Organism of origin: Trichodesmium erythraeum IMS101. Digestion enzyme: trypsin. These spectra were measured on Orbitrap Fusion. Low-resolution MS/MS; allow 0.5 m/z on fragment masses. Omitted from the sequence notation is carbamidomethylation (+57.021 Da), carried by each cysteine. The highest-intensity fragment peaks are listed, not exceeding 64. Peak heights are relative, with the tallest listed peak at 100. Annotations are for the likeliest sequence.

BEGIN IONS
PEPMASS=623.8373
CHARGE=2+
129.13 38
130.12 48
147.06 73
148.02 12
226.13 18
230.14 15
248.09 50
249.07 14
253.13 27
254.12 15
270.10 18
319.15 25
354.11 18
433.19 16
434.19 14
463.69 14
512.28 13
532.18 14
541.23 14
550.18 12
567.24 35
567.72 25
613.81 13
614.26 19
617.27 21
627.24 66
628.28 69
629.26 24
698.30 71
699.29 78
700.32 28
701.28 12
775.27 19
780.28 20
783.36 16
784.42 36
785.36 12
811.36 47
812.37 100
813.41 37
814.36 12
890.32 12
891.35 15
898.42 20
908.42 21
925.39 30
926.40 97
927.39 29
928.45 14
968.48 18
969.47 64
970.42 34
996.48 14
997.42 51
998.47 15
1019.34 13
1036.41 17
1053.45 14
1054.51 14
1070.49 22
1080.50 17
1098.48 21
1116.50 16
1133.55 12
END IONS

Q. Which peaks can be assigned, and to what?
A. 147.06 y1, 617.27 y5, 780.28 y6, 908.42 y7, 1036.41 y8, 1133.55 y9, 567.24 y9++, 129.13 y1-H2O, 891.35 y7-NH3, 1116.50 y9-NH3, 969.47 b8-H2O, 970.42 b8-H2O iso1

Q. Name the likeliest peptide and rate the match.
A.
1) IPQQYEEVLK 0.99

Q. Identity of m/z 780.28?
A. The peak at m/z 780.28 is assigned to y6, which represents the last 6 residues (YEEVLK), charge 1+.

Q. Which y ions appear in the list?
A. y1, y5, y6, y7, y8 and y9.